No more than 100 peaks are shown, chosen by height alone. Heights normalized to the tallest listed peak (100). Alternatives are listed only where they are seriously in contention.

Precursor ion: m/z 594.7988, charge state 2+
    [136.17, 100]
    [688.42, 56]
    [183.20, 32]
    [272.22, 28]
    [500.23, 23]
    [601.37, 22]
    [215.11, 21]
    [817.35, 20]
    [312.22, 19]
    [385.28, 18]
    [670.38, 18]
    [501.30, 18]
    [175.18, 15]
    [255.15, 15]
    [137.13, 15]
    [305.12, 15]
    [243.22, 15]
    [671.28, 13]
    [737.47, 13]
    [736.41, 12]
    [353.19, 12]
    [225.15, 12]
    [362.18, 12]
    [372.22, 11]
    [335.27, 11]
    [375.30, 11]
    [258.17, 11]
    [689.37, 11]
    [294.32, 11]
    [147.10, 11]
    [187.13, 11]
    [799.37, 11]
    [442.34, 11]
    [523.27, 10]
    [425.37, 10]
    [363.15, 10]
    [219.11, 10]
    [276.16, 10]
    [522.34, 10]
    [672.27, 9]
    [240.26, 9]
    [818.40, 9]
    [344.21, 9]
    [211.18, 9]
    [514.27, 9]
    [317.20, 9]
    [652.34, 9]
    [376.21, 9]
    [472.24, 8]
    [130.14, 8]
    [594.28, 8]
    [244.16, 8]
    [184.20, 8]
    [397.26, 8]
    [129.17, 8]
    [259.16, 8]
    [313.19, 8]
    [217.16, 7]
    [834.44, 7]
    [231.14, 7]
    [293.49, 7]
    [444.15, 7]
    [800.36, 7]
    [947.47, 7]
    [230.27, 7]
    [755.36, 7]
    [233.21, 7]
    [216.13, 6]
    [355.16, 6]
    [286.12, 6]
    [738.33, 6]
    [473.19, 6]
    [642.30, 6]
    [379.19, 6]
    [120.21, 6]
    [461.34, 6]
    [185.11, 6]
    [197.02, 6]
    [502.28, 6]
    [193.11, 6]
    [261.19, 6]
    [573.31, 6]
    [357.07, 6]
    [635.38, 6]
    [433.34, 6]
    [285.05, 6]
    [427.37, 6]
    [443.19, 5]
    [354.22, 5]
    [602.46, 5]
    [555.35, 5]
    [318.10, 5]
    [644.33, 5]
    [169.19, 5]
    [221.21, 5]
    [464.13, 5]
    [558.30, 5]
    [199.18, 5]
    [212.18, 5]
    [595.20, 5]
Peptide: (-17.03)-QFLESSELPR (prob. 0.99)
Formula: C53H81N13O18 | Monoisotopic mass: 1187.5823 Da | Mass error: +0.7 ppm | Intensity explained: 27% | Taxon: Mus musculus | Neutral mass: 1187.583 Da
Ion assignments: 120.21 -> immonium F, 175.18 -> y1, 231.14 -> a2, 255.15 -> y2-NH3, 259.16 -> b2, 272.22 -> y2, 344.21 -> a3, 355.16 -> b3-NH3, 372.22 -> b3, 385.28 -> y3, 501.30 -> b4, 502.28 -> b4 iso1, 514.27 -> y4, 601.37 -> y5, 602.46 -> y5 iso1, 670.38 -> y6-H2O, 688.42 -> y6, 689.37 -> y6 iso1, 817.35 -> y7, 818.40 -> y7 iso1

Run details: Taxon: Mus musculus. Conditions of this sample: material: spinal cord lysate; extract: SDS-PAGE gel slice, in-gel trypsin digest. MS/MS acquired on Orbitrap Fusion Lumos. Fragment masses are of low resolution, good to about 0.5 m/z.